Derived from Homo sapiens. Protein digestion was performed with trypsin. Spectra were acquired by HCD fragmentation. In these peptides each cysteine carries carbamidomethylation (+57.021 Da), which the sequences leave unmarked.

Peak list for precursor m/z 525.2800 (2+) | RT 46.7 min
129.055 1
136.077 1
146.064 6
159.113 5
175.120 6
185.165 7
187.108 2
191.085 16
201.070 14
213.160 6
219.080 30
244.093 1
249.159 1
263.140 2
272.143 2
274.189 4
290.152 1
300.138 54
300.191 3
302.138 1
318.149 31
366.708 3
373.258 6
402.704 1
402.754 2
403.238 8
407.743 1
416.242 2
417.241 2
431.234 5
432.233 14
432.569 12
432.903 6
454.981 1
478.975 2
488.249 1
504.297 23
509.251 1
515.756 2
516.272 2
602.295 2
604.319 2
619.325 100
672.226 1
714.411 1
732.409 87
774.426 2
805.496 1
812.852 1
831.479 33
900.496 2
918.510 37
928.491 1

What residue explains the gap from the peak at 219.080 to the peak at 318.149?
Spacing 99.069 -> valine (V), residue mass 99.068.

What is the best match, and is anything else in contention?
MSVLN[Deamidated]MVVR
P(correct): 99%

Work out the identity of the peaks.
y(1) +R at 175.120 | y(2) +V at 274.189 | y(3) +V at 373.258 | y(4) +M at 504.297 | y(5) +N[Deamidated] at 619.325 | y(6) +L at 732.409 | y(6)++ at 366.708 | y(7) +V at 831.479 | y(7)++ at 416.242 | y(8) +S at 918.510 | b(2) +MS at 219.080 | b(3) +V at 318.149 | b(4) +L at 431.234 | y(5)-NH3 at 602.295 | y(8)-H2O at 900.496 | b(2)-H2O at 201.070 | b(3)-H2O at 300.138 | a(2) at 191.085 | a(3) at 290.152 | a(4) at 403.238 | precursor-H2O++ at 516.272 | int(SV-CO) at 159.113 | int(VL-CO) at 185.165 | int(SV) at 187.108 | int(VL) at 213.160 | int(SVL) at 300.191

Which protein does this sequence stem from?
Pre-rRNA-processing protein TSR1 homolog (TSR1, Q2NL82), residues 591 to 599.